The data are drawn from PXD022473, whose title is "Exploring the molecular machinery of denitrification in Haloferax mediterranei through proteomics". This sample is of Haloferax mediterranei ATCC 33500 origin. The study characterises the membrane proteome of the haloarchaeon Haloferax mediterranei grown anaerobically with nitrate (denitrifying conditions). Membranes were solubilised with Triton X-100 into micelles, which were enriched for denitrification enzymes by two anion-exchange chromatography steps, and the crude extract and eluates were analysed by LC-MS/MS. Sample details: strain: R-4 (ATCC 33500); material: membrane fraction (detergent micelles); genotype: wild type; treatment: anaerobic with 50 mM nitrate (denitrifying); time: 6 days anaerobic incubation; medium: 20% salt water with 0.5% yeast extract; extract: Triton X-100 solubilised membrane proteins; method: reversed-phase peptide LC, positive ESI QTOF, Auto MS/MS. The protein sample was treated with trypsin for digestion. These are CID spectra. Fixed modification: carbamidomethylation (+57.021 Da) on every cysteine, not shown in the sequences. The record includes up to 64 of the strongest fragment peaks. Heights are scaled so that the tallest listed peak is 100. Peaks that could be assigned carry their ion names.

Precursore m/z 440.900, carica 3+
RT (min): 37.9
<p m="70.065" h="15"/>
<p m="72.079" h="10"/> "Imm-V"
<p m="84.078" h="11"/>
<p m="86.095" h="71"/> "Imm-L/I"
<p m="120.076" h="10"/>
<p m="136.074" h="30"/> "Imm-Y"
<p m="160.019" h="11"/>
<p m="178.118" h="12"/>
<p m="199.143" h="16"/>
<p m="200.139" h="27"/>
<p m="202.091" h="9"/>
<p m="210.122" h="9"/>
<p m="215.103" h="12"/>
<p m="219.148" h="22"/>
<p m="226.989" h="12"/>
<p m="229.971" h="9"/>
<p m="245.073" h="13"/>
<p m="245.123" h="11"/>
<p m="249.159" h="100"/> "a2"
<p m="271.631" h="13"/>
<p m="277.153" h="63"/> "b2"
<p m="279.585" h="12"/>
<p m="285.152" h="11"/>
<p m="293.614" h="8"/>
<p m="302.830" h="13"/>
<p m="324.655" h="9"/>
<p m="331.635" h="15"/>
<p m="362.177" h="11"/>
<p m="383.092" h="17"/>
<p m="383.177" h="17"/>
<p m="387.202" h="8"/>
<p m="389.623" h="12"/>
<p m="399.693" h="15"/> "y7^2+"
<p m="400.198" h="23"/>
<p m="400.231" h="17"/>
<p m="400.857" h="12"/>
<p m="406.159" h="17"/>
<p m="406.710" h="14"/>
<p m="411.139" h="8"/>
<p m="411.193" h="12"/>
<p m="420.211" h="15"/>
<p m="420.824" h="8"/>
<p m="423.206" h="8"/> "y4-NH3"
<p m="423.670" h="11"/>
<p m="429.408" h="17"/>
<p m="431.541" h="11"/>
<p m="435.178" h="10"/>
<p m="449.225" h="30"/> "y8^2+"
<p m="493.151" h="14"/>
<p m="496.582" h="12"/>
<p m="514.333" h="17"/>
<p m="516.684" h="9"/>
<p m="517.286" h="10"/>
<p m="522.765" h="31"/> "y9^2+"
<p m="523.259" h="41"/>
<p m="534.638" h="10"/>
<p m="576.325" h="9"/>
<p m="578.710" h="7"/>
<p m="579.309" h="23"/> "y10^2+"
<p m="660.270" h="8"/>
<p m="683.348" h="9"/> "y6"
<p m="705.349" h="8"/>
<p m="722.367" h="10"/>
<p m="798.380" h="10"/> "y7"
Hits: {"YLFVN[+0.9840]DKAHGR": 0.90}
Monoisotopic mass: 1319.6622 Da | Bonds covered: 5 of 10 | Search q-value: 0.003 | Organism: Haloferax mediterranei | Neutral mass: 1319.678 Da | Residues whose order the peaks leave open: D6-R11